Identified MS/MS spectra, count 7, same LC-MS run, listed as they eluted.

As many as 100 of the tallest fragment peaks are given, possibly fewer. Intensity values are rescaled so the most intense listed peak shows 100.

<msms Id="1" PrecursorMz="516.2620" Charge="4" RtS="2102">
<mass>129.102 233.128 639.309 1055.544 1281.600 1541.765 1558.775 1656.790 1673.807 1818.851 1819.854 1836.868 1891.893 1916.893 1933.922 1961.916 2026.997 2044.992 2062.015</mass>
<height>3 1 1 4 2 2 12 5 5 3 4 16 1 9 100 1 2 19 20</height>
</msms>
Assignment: KPYDFIQDRNRRYYAG (0.90)
Peak identities: 639.31 -> b10++; 1055.54 -> y8; 1281.60 -> y10-NH3; 1541.77 -> y12-NH3; 1558.78 -> y12; 1656.79 -> y13-NH3; 1673.81 -> y13; 1818.85 -> y14-H2O; 1819.85 -> y14-NH3; 1836.87 -> y14; 1916.89 -> y15-NH3; 1933.92 -> y15; 2062.02 -> precursor

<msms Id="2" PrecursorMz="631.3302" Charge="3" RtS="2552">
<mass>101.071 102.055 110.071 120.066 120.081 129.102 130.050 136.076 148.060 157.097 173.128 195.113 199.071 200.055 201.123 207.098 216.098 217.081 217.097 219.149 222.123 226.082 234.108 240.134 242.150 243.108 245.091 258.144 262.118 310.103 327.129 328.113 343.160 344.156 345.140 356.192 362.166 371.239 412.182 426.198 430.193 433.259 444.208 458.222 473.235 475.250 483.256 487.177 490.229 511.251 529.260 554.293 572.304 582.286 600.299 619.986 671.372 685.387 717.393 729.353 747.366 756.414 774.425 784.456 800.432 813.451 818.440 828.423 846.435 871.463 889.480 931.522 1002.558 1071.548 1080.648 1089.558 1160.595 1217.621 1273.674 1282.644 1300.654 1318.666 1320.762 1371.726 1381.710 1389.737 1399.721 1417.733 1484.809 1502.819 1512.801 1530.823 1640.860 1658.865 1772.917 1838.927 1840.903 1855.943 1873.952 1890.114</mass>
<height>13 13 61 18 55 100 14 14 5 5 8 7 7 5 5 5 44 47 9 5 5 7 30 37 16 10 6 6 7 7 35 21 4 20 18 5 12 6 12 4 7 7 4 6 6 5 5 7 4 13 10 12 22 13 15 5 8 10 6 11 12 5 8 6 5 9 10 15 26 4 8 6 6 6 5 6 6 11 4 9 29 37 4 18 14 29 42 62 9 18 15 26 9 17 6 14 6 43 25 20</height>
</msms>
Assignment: EKGDVAFVKDQTVIQNT (0.99)
Peak identities: 101.07 -> Imm-Q; 102.06 -> a1; 120.07 -> y1; 120.08 -> Imm-F; 173.13 -> internal TV-CO; 201.12 -> internal TV; 216.10 -> y2-H2O; 217.08 -> y2-NH3; 234.11 -> y2; 240.13 -> b2-H2O; 242.15 -> internal IQ; 243.11 -> internal QN; 258.14 -> b2; 343.16 -> internal GDVA; 344.16 -> y3-H2O; 345.14 -> y3-NH3; 356.19 -> internal IQN; 362.17 -> y3; 412.18 -> b4-H2O; 430.19 -> b4; 444.21 -> internal DQTV; 458.22 -> y4-NH3; 473.24 -> internal KDQT; 475.25 -> y4; 511.25 -> b5-H2O; 529.26 -> b5; 572.30 -> a6; 582.29 -> b6-H2O; 600.30 -> b6; 729.35 -> b7-H2O; 747.37 -> b7; 818.44 -> a8; 828.42 -> b8-H2O; 846.44 -> b8; 1071.55 -> b10-H2O; 1089.56 -> b10; 1217.62 -> b11; 1300.65 -> b12-H2O; 1318.67 -> b12; 1389.74 -> a13; 1399.72 -> b13-H2O; 1417.73 -> b13; 1502.82 -> a14; 1512.80 -> b14-H2O; 1530.82 -> b14; 1640.86 -> b15-H2O; 1658.87 -> b15; 1772.92 -> b16

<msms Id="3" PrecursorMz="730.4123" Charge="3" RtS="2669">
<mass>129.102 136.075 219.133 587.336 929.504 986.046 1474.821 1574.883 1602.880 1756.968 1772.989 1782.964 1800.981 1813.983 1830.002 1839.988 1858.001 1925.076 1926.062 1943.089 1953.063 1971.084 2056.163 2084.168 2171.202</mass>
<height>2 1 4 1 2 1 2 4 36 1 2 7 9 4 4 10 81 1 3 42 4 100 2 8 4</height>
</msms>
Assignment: IYFRNQKGRPTLQPTGLLS (0.90)
Peak identities: 136.08 -> Imm-Y; 219.13 -> y2; 587.34 -> y6; 929.50 -> b16++; 986.05 -> b17++; 1474.82 -> b12; 1574.88 -> a13; 1602.88 -> b13; 1772.99 -> a15; 1782.96 -> b15-H2O; 1800.98 -> b15; 1830.00 -> a16; 1839.99 -> b16-H2O; 1858.00 -> b16; 1943.09 -> a17; 1953.06 -> b17-H2O; 1971.08 -> b17; 2056.16 -> a18; 2084.17 -> b18

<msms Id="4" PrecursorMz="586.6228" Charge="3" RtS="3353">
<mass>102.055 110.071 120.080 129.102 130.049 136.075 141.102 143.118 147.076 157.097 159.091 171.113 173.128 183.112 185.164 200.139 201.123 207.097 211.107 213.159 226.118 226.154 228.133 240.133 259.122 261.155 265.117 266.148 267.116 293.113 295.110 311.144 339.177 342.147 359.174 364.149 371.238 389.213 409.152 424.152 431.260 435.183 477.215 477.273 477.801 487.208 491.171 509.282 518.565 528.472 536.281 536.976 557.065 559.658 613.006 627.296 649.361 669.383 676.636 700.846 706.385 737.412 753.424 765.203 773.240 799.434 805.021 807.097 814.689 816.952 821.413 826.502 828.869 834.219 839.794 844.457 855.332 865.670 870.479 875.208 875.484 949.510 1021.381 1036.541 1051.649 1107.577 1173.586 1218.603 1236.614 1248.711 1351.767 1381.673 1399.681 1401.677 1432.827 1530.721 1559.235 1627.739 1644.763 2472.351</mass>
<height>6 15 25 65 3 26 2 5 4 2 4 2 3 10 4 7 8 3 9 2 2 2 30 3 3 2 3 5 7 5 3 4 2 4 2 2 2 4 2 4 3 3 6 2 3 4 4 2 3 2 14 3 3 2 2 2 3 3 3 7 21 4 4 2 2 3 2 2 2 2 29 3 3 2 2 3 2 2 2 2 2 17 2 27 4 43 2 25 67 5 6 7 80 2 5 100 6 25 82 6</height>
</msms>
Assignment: LNMYEASKDGLFRVD (0.99)
Peak identities: 102.06 -> Imm-E; 120.08 -> Imm-F; 136.08 -> Imm-Y; 143.12 -> internal GL-CO; 171.11 -> internal GL; 200.14 -> a2; 211.11 -> b2-NH3; 228.13 -> b2; 265.12 -> internal YE-CO; 267.12 -> internal MY-CO; 293.11 -> internal YE; 295.11 -> internal MY; 342.15 -> b3-NH3; 359.17 -> b3; 364.15 -> internal YEA; 389.21 -> y3; 409.15 -> internal NMY; 424.15 -> internal MYE; 536.28 -> y4; 649.36 -> y5; 706.39 -> y6; 821.41 -> y7; 949.51 -> y8; 1036.54 -> y9; 1107.58 -> y10; 1218.60 -> y11-H2O; 1236.61 -> y11; 1381.67 -> y12-H2O; 1399.68 -> y12; 1530.72 -> y13; 1627.74 -> y14-NH3; 1644.76 -> y14

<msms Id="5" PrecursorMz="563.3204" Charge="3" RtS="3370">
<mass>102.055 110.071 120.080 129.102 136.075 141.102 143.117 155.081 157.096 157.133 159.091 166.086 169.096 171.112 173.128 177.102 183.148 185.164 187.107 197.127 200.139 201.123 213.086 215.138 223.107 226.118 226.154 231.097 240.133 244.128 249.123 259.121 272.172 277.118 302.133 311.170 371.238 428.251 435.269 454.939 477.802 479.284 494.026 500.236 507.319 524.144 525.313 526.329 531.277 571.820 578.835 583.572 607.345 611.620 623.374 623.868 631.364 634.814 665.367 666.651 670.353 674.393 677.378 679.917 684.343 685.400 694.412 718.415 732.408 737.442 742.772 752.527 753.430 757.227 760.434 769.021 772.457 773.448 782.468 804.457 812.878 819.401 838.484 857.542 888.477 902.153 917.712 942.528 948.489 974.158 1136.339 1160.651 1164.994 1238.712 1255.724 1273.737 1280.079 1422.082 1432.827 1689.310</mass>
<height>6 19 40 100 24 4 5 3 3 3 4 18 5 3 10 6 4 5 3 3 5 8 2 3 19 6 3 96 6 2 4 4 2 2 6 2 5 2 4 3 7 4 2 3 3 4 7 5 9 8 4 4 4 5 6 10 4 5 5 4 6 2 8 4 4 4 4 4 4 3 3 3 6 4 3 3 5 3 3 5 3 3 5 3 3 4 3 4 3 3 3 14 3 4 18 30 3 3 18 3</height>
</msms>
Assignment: KDSSIKITTVSLLAPD (0.99)
Peak identities: 166.09 -> b3++; 213.09 -> y2-H2O; 226.12 -> b2-H2O; 231.10 -> y2; 244.13 -> b2; 302.13 -> y3; 428.25 -> b8-H2O++; 531.28 -> b5; 571.82 -> b11-H2O++; 685.40 -> b13-NH3++; 772.46 -> b7; 1160.65 -> b11; 1255.72 -> b12-H2O; 1273.74 -> b12

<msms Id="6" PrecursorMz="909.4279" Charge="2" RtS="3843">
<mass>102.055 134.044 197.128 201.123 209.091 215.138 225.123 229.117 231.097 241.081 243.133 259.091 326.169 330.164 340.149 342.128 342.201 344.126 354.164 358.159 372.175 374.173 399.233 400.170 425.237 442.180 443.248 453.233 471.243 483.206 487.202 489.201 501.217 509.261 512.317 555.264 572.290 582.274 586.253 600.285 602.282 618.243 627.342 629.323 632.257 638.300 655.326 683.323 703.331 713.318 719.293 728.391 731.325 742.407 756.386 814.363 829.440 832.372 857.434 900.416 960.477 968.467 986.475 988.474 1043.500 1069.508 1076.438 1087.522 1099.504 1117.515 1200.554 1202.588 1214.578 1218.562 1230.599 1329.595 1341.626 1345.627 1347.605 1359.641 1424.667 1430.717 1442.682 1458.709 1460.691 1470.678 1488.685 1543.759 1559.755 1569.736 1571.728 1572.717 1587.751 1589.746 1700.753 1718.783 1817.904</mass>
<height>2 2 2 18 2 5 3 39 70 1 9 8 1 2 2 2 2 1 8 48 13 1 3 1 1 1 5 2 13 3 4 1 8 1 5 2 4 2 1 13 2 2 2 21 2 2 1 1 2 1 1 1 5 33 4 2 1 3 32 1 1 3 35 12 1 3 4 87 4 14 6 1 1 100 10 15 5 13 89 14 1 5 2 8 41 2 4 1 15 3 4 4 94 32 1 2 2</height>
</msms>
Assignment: VEELEMTEDIRLEPD (0.99)
Peak identities: 102.06 -> Imm-E; 134.04 -> y1; 201.12 -> a2; 215.14 -> internal EL-CO; 225.12 -> internal EL-H2O; 229.12 -> b2; 231.10 -> y2; 241.08 -> internal EE-H2O; 243.13 -> internal EL; 259.09 -> internal EE; 330.16 -> a3; 340.15 -> b3-H2O; 342.13 -> y3-H2O; 354.16 -> internal EEL-H2O; 358.16 -> b3; 372.18 -> internal EEL; 374.17 -> internal LEM; 399.23 -> internal RLE; 443.25 -> a4; 453.23 -> b4-H2O; 471.24 -> b4; 501.22 -> internal EELE; 512.32 -> internal IRLE; 572.29 -> a5; 582.27 -> b5-H2O; 600.29 -> b5; 629.32 -> y5; 703.33 -> a6; 713.32 -> b6-H2O; 731.33 -> b6; 742.41 -> y6; 814.36 -> b7-H2O; 832.37 -> b7; 857.43 -> y7; 900.42 -> precursor-H2O++; 968.47 -> y8-H2O; 986.48 -> y8; 1069.51 -> y9-H2O; 1076.44 -> b9; 1087.52 -> y9; 1200.55 -> y10-H2O; 1218.56 -> y10; 1329.60 -> y11-H2O; 1345.63 -> b11; 1347.61 -> y11; 1430.72 -> a12; 1442.68 -> y12-H2O; 1458.71 -> b12; 1460.69 -> y12; 1559.76 -> a13; 1569.74 -> b13-H2O; 1571.73 -> y13-H2O; 1572.72 -> y13-NH3; 1587.75 -> b13; 1700.75 -> y14-H2O; 1718.78 -> y14

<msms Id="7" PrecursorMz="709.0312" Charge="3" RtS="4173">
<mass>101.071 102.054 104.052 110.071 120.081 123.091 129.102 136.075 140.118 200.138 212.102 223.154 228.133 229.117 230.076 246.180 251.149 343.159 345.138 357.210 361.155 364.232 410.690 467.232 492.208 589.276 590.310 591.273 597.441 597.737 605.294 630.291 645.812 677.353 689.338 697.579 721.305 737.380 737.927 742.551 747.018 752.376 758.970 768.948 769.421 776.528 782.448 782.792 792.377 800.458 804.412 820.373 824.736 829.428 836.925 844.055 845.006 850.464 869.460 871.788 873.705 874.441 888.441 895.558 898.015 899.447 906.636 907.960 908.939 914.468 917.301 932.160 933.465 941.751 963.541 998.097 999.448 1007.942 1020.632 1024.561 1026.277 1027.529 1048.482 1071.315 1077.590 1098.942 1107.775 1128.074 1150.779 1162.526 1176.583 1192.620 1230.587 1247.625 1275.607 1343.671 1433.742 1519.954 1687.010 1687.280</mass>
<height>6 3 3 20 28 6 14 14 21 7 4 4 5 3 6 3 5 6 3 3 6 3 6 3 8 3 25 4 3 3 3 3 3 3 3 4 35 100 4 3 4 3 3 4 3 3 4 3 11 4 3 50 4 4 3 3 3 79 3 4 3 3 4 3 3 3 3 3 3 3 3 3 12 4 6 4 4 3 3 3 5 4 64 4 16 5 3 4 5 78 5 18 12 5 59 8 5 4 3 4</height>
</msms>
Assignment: MGRNFDVIDNLIFSQEVK (0.99)
Peak identities: 101.07 -> Imm-Q; 102.05 -> Imm-E; 104.05 -> Imm-M; 120.08 -> Imm-F; 129.10 -> y1-H2O; 200.14 -> internal NL-CO; 228.13 -> internal NL; 229.12 -> internal ID; 230.08 -> internal DN; 246.18 -> y2; 343.16 -> internal IDN; 345.14 -> internal SQE; 357.21 -> y3-H2O; 361.16 -> b6++; 410.69 -> b7++; 467.23 -> b8++; 492.21 -> internal FSQE; 590.31 -> y5; 721.31 -> b6; 737.38 -> y6; 792.38 -> a7; 820.37 -> b7; 850.46 -> y7; 933.47 -> b8; 963.54 -> y8; 1048.48 -> b9; 1077.59 -> y9; 1162.53 -> b10; 1192.62 -> y10; 1275.61 -> b11

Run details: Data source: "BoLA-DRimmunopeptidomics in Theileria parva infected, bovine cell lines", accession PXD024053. The biological source of the sample is Bos taurus. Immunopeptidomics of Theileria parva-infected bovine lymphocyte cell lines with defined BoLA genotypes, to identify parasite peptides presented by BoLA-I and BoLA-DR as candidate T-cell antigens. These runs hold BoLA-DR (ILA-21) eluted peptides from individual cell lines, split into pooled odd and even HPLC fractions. Protease digestion: not performed.